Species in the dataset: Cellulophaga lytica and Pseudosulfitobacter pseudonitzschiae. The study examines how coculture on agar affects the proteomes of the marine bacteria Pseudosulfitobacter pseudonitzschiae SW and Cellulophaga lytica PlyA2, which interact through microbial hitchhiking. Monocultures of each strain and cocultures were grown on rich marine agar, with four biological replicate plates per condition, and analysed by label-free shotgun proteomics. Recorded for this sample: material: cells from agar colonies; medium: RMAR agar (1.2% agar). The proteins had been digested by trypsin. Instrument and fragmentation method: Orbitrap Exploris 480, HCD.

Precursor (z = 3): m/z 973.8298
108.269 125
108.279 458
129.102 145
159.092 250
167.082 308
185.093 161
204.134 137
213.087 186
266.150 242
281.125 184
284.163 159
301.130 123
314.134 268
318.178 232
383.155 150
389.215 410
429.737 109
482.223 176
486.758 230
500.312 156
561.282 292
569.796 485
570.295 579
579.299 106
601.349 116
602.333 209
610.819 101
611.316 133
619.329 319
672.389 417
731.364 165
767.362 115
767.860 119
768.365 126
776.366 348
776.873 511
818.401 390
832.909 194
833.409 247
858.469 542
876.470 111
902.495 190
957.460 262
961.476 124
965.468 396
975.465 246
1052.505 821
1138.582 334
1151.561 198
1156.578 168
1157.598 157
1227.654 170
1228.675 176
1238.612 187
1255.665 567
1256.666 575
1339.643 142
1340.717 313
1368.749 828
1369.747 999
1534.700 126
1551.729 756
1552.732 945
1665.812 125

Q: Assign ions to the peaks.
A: 129.102: y1-H2O; 159.092: imm. W; 167.082: int(PS-H2O); 185.093: int(PS); 204.134: y2; 213.087: int(PD); 266.150: int(PSV-H2O); 284.163: int(PSV); 301.130: int(WN); 314.134: int(PDT); 318.178: y3; 389.215: y4; 429.737: b7^2+; 486.758: b8^2+; 569.796: b10-H2O^2+; 570.295: b10-NH3^2+; 601.349: b5; 602.333: y6; 619.329: b11-H2O^2+; 672.389: b6; 731.364: y7; 767.362: y15-H2O^2+; 767.860: y15-NH3^2+; 768.365: y15-NH3^2+ M+1; 776.366: y15^2+; 776.873: y15^2+ M+1; 818.401: y8; 832.909: y16^2+; 833.409: y16^2+ M+1; 858.469: b7; 965.468: y9; 1052.505: y10; 1138.582: b10-H2O; 1151.561: y11; 1238.612: y12; 1255.665: b11; 1256.666: b11 M+1; 1339.643: y13; 1368.749: b12; 1369.747: b12 M+1; 1534.700: y15-NH3; 1551.729: y15; 1552.732: y15 M+1

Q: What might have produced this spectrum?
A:
1. RMLVTAWNPSVLPDTSVSFSENVANGK: 99%

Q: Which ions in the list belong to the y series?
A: y2, y3, y4, y6, y7, y8, y9, y10, y11, y12, y13, y15 and y16.

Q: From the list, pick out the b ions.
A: b5, b6, b7, b8, b11 and b12.

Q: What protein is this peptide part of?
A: Thymidylate synthase (thyA, F0RD72, Cellulophaga lytica), residues 124 to 150.

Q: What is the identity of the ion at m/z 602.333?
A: Identity of m/z 602.333: y6 - the last 6 residues (NVANGK), charge 1+.